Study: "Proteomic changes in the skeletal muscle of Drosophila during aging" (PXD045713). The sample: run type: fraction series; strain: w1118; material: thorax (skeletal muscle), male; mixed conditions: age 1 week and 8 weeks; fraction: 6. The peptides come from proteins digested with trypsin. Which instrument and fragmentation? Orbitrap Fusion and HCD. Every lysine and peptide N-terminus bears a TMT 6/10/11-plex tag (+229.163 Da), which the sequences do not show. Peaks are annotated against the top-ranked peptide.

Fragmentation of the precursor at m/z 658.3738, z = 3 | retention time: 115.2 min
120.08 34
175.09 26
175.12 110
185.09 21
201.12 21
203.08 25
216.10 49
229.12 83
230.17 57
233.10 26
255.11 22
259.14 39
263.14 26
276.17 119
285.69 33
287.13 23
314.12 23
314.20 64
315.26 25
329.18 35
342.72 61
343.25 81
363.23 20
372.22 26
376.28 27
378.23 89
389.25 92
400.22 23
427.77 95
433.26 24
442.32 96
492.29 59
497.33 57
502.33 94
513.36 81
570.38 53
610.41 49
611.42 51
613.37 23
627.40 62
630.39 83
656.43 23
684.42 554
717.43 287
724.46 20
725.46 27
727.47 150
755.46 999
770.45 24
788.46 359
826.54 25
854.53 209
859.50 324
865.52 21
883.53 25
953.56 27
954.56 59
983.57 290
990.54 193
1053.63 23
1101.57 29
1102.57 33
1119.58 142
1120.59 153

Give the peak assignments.
175.12 is y1; 276.17 is y2; 389.25 is y3; 502.33 is y4; 630.39 is y5; 717.43 is y6; 788.46 is y7; 859.50 is y8; 990.54 is y9; 1119.58 is y10; 343.25 is b1; 442.32 is b2; 513.36 is b3; 570.38 is b4; 627.40 is b5; 684.42 is b6; 755.46 is b7; 854.53 is b8; 983.57 is b9; 259.14 is y2-NH3; 372.22 is y3-NH3; 613.37 is y5-NH3; 770.45 is y7-H2O; 1101.57 is y10-H2O; 315.26 is a1; 656.43 is a6; 727.47 is a7; 826.54 is a8; 175.09 is int. MA-CO; 201.12 is int. VE-CO; 203.08 is int. MA; 216.10 is int. SQ; 229.12 is int. VE; 287.13 is int. ASQ; 329.18 is int. SQL; 400.22 is int. ASQL; 230.17 is intact tag; 1102.57 is y10-H2O isotope; 1120.59 is y10 isotope

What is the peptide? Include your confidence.
#1 LVAGGGAVEMAASQLLTR | 99%

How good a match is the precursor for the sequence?
Using the theoretical m/z of 658.3732, one obtains an error of +0.9 ppm.

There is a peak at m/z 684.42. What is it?
m/z: 684.42 | Ion: b6 | Description: the first 6 residues (LVAGGG), charge 1+

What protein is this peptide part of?
T-complex protein 1 subunit gamma (CCT3, P48605), residues 409 to 426.